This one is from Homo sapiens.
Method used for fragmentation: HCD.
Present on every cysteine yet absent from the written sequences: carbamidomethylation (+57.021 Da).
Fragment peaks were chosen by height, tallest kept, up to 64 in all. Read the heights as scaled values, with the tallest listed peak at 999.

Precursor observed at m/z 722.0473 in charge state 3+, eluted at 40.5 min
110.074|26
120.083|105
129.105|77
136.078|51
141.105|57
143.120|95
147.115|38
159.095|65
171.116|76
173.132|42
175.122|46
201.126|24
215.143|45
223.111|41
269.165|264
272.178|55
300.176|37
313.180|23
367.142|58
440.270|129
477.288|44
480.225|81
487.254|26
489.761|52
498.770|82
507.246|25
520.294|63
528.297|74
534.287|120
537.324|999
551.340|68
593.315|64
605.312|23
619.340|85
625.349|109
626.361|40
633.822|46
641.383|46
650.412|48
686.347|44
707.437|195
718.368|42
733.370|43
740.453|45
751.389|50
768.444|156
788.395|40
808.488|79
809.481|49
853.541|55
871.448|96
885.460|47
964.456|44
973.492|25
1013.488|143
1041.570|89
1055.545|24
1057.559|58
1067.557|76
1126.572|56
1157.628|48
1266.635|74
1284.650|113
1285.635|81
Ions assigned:
| m/z | ion |
|---|---|
| 175.122 | y1 |
| 440.270 | y4 |
| 537.324 | y5 |
| 269.165 | y5^2+ |
| 520.294 | y5-17 |
| 964.456 | b9-17 |
| 110.074 | imm(H) |
| 120.083 | imm(F) |
Best match: TKDN[+0.9840]HLLGTFDLTGIPPAPR (0.35); or TKDNHLLGTFDLTGIPPAPR picked at isotope +1 (0.20)
A deamidated peptide is hard to tell from a heavier isotope of the unmodified one.
Precursor neutral mass: 2163.120 Da